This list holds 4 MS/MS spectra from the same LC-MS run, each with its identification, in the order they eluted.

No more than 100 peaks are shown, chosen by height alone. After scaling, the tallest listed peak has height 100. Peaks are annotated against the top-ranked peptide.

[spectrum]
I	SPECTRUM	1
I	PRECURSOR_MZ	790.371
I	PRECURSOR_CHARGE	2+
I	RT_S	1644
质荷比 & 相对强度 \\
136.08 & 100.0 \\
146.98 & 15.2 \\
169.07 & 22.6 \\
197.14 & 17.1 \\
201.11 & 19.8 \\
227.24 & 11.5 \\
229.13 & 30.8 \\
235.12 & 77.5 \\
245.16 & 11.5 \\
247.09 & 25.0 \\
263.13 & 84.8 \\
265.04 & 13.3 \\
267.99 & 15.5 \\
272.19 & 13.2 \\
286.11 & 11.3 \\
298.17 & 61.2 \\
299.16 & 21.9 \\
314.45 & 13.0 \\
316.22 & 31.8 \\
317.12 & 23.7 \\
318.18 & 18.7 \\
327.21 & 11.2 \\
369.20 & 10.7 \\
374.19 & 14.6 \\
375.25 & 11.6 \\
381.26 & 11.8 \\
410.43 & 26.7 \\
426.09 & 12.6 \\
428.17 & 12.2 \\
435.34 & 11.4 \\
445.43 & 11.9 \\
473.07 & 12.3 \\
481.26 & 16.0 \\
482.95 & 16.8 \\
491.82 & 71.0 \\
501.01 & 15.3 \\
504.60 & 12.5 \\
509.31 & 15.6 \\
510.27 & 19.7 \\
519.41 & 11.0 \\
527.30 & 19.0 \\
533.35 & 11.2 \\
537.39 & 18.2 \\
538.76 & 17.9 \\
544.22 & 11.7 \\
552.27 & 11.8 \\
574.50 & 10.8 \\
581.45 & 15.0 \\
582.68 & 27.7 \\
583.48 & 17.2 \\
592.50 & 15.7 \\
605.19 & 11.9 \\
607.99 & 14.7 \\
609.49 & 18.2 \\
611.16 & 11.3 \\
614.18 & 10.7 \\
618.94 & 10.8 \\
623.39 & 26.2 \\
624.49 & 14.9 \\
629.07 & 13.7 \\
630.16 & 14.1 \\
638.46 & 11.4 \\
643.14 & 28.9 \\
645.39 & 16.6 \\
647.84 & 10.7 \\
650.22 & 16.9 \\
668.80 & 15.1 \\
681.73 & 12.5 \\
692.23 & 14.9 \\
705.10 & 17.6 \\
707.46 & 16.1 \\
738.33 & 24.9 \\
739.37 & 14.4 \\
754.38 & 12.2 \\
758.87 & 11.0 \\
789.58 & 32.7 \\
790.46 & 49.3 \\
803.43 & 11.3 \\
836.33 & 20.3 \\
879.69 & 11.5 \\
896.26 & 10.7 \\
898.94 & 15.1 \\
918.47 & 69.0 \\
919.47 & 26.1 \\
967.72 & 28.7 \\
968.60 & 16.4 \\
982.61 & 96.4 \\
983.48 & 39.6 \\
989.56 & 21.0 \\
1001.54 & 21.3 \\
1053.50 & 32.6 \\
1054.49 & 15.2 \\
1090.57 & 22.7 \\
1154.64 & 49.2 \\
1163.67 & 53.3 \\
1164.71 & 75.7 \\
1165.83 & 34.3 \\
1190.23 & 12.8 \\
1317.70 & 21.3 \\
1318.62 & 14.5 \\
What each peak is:
* 146.98 = y1
* 375.25 = y3
* 738.33 = y6
* 982.61 = y8
* 491.82 = y8²⁺
* 1053.50 = y9
* 1154.64 = y10
* 1317.70 = y11
* 263.13 = b2
* 426.09 = b3
* 527.30 = b4
* 245.16 = b2-H2O
* 509.31 = b4-H2O
* 235.12 = a2
* 136.08 = imm. Y
* 739.37 = y6+i
* 983.48 = y8+i
* 1054.49 = y9+i
* 1318.62 = y11+i
Match: VYYTAPM[Oxidation]EYAVEK
Assignment confidence: 0.99

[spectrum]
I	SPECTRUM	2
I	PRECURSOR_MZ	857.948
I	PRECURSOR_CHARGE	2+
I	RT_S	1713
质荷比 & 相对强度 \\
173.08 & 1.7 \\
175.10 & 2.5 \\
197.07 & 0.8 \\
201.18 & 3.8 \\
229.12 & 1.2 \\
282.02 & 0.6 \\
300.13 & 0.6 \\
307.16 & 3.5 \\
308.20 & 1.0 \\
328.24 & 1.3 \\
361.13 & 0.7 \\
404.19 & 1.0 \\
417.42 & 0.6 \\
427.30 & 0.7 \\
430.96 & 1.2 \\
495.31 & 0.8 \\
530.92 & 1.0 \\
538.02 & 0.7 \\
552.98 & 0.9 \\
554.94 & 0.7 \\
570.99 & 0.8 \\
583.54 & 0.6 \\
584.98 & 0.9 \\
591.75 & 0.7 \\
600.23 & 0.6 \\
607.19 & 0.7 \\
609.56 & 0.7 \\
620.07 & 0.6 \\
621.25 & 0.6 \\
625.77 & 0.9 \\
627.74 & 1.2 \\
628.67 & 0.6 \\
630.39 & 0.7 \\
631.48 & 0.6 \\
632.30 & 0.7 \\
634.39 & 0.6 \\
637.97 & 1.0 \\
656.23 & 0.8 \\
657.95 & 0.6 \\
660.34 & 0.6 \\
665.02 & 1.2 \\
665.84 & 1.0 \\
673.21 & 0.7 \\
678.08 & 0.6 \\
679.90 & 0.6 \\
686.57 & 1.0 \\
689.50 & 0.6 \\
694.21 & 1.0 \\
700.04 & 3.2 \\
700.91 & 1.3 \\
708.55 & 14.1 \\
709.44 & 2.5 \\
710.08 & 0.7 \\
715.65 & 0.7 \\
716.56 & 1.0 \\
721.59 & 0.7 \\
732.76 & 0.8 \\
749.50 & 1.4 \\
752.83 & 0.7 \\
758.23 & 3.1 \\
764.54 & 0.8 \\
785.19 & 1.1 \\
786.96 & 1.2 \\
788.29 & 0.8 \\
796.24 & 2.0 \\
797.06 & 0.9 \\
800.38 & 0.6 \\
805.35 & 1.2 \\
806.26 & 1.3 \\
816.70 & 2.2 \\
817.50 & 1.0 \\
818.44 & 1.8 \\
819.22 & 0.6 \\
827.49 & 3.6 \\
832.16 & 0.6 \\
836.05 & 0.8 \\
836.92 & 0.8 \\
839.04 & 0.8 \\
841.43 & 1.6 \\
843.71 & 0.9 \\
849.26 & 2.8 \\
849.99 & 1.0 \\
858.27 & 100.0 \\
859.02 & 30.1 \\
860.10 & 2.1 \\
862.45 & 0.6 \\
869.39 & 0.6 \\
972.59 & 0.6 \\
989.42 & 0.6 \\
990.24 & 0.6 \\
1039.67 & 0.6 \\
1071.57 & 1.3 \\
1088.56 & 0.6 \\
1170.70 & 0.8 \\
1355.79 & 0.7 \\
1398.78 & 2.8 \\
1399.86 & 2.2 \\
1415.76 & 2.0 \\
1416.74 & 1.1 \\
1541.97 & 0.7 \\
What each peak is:
* 175.10 = y1
* 361.13 = y3
* 430.96 = y7²⁺
* 989.42 = y8
* 1088.56 = y9
* 1415.76 = y12
* 708.55 = y12²⁺
* 758.23 = y13²⁺
* 201.18 = b2
* 300.13 = b3
* 1071.57 = y9-NH3
* 1398.78 = y12-NH3
* 173.08 = a2
* 827.49 = a8
* 849.26 = precursor-H2O²⁺
* 1399.86 = y12-NH3+i
* 1416.74 = y12+i
Match: SLVPMVVEQTNRGER
Assignment confidence: 0.99

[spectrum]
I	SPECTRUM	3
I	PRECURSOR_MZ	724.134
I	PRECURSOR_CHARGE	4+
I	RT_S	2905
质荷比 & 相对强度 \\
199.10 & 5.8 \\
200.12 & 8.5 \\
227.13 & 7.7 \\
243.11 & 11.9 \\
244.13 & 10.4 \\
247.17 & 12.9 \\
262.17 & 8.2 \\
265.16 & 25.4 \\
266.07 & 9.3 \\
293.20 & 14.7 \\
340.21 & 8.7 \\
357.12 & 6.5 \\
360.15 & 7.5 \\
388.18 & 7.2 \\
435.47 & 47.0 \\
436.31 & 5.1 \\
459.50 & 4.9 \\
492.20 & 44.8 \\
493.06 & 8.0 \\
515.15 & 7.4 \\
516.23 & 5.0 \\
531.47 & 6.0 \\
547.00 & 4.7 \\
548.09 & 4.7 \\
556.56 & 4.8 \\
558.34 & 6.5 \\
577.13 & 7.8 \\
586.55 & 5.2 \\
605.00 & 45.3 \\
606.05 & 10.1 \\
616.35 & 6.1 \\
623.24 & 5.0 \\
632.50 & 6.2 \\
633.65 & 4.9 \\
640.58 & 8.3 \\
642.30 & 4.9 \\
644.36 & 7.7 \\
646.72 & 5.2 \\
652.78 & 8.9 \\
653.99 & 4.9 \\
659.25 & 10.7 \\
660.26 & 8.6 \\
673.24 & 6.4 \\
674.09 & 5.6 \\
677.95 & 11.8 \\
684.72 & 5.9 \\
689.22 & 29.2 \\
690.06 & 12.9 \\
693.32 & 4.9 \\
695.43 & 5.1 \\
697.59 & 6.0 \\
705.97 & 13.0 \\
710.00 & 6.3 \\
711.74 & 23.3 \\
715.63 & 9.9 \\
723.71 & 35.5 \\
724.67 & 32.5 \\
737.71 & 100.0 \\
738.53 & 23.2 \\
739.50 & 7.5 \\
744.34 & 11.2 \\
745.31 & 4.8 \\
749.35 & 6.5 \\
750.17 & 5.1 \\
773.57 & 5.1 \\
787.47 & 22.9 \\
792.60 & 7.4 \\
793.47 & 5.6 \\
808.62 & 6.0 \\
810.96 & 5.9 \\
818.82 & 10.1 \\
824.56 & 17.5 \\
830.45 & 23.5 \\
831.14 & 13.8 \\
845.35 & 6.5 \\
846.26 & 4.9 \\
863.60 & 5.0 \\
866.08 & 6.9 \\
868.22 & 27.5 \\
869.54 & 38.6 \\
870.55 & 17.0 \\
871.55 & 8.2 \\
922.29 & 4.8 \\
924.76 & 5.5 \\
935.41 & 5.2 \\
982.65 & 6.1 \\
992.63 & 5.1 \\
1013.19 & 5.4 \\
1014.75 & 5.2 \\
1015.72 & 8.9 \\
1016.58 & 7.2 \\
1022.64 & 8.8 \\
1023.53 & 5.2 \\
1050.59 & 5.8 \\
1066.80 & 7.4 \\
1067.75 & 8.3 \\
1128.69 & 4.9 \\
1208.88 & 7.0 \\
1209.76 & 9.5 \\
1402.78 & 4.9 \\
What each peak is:
* 644.36 = y5
* 869.54 = y7
* 435.47 = y7²⁺
* 982.65 = y8
* 1208.88 = y10
* 605.00 = y10²⁺
* 640.58 = y11²⁺
* 689.22 = y12²⁺
* 737.71 = y13²⁺
* 677.95 = y17³⁺
* 1066.80 = y18²⁺
* 711.74 = y18³⁺
* 787.47 = y20³⁺
* 830.45 = y21³⁺
* 293.20 = b2
* 863.60 = b7
* 1013.19 = b17²⁺
* 388.18 = b3-H2O
* 744.34 = b6-H2O
* 845.35 = b7-H2O
* 265.16 = a2
* 492.20 = y13³⁺ or y8²⁺
* 870.55 = y7+i
Match: EYLENITWDKQPPAPELPQEVIRK
Assignment confidence: 0.99

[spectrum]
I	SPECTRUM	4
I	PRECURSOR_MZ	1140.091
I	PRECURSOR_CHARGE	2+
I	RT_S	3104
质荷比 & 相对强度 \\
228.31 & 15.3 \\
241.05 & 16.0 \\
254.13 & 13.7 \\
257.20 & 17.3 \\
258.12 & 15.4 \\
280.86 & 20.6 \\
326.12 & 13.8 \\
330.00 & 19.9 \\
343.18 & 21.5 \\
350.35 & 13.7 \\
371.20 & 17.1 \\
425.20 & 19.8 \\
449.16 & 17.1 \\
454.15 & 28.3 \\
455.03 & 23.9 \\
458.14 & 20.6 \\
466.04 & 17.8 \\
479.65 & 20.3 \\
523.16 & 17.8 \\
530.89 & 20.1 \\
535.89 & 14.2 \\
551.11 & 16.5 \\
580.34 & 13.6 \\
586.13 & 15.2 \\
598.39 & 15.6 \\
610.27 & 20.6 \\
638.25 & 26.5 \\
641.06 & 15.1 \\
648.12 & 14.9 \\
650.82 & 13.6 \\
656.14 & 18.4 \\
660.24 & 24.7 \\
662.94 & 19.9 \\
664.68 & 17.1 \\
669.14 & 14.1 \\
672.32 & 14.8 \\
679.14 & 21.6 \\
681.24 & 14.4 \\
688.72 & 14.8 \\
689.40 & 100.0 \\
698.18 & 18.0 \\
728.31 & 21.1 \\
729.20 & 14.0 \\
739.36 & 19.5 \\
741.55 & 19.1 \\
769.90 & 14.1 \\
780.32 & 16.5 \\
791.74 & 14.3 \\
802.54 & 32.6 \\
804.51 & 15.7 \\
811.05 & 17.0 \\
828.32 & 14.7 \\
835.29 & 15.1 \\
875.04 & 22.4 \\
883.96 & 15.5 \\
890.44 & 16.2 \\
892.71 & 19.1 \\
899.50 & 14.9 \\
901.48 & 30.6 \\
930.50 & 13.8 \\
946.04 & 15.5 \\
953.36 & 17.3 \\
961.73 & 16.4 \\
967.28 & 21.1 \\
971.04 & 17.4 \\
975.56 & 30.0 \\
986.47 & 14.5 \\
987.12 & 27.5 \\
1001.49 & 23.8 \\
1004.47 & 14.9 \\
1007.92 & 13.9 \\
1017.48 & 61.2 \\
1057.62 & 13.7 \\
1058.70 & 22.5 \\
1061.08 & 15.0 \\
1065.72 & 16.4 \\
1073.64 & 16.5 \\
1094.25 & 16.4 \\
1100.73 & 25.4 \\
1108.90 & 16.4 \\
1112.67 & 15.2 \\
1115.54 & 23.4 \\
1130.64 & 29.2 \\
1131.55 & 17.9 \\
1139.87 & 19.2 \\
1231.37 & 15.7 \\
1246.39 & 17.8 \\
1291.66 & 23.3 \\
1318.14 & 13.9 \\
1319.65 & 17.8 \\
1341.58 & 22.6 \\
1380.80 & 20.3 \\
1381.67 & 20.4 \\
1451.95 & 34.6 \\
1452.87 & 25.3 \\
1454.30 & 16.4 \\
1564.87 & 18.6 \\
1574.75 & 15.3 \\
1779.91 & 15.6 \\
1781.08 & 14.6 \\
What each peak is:
* 689.40 = y6
* 802.54 = y7
* 1017.48 = y9
* 1130.64 = y10
* 1380.80 = y12
* 1451.95 = y13
* 1564.87 = y14
* 1061.08 = y19²⁺
* 828.32 = b8
* 899.50 = b9
* 986.47 = b10
* 672.32 = y6-NH3
* 1112.67 = y10-H2O
* 1131.55 = y10+i
* 1381.67 = y12+i
* 1452.87 = y13+i
Match: GTNEVTLLASYLNTLPENTTK
Assignment confidence: 0.99

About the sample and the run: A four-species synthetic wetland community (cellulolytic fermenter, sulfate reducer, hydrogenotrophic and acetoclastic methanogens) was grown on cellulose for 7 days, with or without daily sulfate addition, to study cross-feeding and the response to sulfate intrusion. Conditions of this sample: organism: Ruminiclostridium cellulolyticum + Desulfovibrio vulgaris + Methanospirillum hungatei + Methanosaeta concilii; strain: H10 + Hildenborough + JF-1 + GP6; material: cells (quad-culture cell pellet); medium: modified VM medium with 10 g/L cellulose. Proteolysis was carried out with trypsin. Fragmentation by HCD; spectra measured on LTQ Orbitrap Elite. The fragment scans are low resolution (about ±0.5 m/z).